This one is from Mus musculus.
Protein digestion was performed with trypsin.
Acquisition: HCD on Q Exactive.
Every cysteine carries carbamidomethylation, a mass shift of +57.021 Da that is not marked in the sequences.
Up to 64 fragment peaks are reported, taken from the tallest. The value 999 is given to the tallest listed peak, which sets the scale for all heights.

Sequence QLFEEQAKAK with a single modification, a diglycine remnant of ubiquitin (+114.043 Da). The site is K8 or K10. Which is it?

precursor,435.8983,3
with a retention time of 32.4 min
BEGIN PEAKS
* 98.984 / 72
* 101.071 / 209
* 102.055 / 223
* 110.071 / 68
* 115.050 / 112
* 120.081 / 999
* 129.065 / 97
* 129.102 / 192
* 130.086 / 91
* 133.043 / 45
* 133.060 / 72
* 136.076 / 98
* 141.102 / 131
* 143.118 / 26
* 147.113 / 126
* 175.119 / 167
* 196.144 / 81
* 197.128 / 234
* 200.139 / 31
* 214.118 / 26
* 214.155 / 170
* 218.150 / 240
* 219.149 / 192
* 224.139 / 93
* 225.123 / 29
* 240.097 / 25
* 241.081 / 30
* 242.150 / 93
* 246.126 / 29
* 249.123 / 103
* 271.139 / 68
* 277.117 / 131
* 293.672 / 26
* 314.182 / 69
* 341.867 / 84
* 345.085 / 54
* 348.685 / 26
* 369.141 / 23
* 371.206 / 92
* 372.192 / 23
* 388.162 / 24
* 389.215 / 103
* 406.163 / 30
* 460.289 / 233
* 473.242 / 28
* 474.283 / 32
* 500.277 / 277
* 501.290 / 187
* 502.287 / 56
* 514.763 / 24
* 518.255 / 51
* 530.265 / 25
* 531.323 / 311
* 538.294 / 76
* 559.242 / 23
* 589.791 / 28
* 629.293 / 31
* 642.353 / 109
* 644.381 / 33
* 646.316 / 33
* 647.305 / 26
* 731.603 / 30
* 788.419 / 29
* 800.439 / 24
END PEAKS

Site = K8; peptide = QLFEEQAK(gg)AK. The signal assigned to y1 at 147.113 and y2 at 218.150 is compatible with K8 and not with K10.

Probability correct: 99%
Labelled peaks: 101.071 [a1], 102.055 [immonium E], 120.081 [immonium F], 129.102 [y1-H2O], 130.086 [y1-NH3], 147.113 [y1], 200.139 [y2-H2O], 214.155 [a2], 218.150 [y2], 224.139 [b2-H2O], 225.123 [b2-NH3], 242.150 [b2], 249.123 [internal FE-CO], 277.117 [internal FE], 314.182 [internal AK(gg)], 371.206 [b3-H2O], 372.192 [b3-NH3], 389.215 [b3], 406.163 [internal FEE], 460.289 [y3], 518.255 [b4], 531.323 [y4], 629.293 [b5-H2O], 642.353 [y5-NH3], 647.305 [b5], 788.419 [y6]